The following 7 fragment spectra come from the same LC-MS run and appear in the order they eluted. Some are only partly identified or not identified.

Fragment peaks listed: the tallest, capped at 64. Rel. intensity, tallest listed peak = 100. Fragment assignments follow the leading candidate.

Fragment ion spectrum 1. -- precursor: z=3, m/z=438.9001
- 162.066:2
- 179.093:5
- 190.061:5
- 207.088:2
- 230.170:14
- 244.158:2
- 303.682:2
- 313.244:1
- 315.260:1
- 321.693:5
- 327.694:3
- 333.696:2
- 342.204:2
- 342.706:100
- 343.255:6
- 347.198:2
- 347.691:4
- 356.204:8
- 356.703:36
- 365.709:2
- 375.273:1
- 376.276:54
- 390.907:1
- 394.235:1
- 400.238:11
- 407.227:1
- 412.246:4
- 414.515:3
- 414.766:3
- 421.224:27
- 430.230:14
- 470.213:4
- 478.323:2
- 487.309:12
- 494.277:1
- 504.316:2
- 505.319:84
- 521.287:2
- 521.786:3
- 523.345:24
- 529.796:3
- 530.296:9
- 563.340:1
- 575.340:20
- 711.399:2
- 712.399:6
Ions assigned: -
Top hit: no reliable match
Measured neutral mass: 1313.678 Da

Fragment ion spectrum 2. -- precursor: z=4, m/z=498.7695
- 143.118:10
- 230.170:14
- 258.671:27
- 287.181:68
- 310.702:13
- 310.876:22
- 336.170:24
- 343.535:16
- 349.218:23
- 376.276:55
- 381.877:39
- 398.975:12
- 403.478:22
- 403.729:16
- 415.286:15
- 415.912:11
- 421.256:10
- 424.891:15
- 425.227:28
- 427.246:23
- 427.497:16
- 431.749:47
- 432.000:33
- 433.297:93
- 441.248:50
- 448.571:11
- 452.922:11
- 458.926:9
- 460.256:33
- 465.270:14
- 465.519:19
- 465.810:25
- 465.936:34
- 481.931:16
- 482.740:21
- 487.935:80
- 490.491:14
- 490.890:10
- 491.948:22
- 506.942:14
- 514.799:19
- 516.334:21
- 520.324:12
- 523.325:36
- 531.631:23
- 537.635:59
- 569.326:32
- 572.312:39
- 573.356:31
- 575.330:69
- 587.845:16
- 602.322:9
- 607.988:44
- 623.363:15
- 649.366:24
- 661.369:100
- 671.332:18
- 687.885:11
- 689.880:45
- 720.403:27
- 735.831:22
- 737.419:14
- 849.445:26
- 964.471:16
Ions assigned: y1 +K[TMT6plex] at 376.276, y2 +G at 433.297, y3 +S at 520.324, y4 +E at 649.366, y2-18 at 415.286, tag ion at 230.170
Top hit: [TMT6plex]-K[TMT6plex]NVY[Phospho]NWESGK[TMT6plex]
Confidence: 55%
Competing matches: none of these - 45%
Measured neutral mass: 1991.049 Da

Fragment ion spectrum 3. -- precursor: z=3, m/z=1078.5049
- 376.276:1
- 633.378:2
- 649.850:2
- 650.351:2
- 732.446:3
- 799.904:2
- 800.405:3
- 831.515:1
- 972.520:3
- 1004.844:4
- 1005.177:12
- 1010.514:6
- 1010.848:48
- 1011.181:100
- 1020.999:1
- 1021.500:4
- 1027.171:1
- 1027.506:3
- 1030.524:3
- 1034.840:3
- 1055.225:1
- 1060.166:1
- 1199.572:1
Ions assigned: -
Top hit: unknown
Measured neutral mass: 3232.493 Da

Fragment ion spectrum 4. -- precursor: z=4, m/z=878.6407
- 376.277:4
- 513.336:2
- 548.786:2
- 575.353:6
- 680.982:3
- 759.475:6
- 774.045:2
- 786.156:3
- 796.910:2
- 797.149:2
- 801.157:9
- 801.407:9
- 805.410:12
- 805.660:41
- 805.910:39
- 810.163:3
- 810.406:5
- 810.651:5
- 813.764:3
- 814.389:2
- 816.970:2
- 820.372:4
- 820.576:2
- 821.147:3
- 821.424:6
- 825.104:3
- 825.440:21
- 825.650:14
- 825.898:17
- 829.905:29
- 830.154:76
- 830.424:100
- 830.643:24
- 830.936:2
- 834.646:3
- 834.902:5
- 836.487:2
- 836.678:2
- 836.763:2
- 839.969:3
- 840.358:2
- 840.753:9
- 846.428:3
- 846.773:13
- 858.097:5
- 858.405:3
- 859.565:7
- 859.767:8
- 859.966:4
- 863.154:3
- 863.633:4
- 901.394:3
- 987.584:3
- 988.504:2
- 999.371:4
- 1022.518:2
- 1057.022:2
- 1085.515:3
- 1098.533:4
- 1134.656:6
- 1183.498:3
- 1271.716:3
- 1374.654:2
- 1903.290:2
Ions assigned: -
Top hit: unknown
Measured neutral mass: 3510.534 Da

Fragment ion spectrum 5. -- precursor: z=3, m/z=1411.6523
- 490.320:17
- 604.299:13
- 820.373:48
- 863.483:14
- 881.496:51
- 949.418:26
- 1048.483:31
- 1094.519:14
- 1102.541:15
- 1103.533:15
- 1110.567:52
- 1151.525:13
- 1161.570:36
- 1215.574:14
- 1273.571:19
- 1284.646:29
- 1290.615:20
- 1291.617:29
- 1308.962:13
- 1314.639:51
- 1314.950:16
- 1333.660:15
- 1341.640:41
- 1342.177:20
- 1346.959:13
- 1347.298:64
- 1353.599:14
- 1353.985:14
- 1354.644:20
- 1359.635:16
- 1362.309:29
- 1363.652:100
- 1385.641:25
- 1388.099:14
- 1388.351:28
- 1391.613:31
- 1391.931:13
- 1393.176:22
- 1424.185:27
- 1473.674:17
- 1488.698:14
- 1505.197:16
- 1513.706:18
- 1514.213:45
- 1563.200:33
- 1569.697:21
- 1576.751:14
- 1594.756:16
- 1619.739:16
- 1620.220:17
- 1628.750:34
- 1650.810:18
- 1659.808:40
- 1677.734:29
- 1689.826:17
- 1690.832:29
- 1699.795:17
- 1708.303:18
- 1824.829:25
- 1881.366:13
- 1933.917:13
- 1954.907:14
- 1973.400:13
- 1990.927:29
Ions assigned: y2 +NK[TMT6plex] at 490.320, y5 +EYV at 881.496, y7 +ND at 1110.567, b3 +[TMT6plex]-MNE at 604.299, b5 +TD at 820.373, b6 +E at 949.418, b7 +V at 1048.483, b8 +I at 1161.570, b9 +E at 1290.615, b12 +TNA at 1576.751, b13 +I at 1689.826, y5-18 at 863.483, b9 iso1 at 1291.617, b13 iso1 at 1690.832
Top hit: [TMT6plex]-MNETDEVIETNAINENYK[TMT6plex]NS[Phospho]C[Carbamidomethyl]DNDEYVNK[TMT6plex]
Confidence: 85%
Competing matches: none of these - 15%
PTMs: a TMT 6/10/11-plex tag on the N-terminus, a TMT 6/10/11-plex tag on K18, phosphorylation on S20, carbamidomethylation on C21 and a TMT 6/10/11-plex tag on K29 | Share of listed intensity explained: 25% | Measured neutral mass: 4231.935 Da

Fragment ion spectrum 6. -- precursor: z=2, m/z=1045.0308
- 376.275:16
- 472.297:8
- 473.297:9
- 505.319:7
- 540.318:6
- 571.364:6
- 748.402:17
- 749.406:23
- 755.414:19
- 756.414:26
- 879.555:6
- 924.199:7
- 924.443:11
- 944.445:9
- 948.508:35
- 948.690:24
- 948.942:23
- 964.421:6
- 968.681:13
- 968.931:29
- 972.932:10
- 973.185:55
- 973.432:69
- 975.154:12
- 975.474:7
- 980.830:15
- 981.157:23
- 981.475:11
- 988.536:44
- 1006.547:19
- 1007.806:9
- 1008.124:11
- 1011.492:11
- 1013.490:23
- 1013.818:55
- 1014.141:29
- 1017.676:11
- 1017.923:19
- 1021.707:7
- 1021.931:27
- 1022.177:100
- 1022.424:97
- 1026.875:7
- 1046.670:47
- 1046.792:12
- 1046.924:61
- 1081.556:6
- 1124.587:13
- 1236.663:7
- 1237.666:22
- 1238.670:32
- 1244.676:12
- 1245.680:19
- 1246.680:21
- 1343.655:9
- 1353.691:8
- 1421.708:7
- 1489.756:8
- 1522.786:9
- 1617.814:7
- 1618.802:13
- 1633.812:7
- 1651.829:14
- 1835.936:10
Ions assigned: y1 +K[TMT6plex] at 376.275, y2 +E at 505.319, y4 +NE at 748.402, y8 at 1236.663, b2 +[TMT6plex]-LE at 472.297, b3 +V at 571.364, b5-98 at 755.414
Top hit: [TMT6plex]-LEVS[Phospho]DILFDNEEK[TMT6plex]
Confidence: 75%
Competing matches: none of these - 25%
Measured neutral mass: 2088.047 Da

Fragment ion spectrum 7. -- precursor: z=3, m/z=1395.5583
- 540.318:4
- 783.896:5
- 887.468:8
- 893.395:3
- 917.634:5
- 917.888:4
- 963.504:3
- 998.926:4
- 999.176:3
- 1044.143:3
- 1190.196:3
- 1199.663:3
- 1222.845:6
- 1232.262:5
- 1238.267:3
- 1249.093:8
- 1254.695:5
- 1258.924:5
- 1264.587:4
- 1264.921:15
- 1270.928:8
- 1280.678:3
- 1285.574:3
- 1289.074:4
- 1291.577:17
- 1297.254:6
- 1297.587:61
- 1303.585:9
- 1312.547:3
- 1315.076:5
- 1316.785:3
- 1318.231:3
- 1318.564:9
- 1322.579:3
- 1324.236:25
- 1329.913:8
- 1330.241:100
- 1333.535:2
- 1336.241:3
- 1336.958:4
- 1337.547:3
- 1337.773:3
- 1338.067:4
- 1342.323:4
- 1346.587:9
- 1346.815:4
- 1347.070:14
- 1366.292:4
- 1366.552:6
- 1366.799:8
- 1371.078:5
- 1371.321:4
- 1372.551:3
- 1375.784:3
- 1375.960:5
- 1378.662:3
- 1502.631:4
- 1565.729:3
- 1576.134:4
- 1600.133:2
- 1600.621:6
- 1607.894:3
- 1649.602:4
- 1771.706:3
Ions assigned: -
Top hit: not identified
Measured neutral mass: 4183.653 Da

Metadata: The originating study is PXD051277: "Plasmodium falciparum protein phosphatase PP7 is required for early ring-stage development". Source species: Plasmodium falciparum 3D7. Conditions of this sample: strain: 3D7 DiCre PP7-HA:loxP; material: schizonts (saponin-lysed parasite pellet); medium: RPMI 1640 with Albumax II in human erythrocytes; extract: SMOAC phosphopeptide enrichment, basic reversed-phase fractionation; tmt channels: vehicle (DMSO) vs rapamycin-induced PP7 disruption, 5 each; fraction: fraction 4. The digesting enzyme was trypsin. Spectra were recorded on Orbitrap Eclipse using CID fragmentation.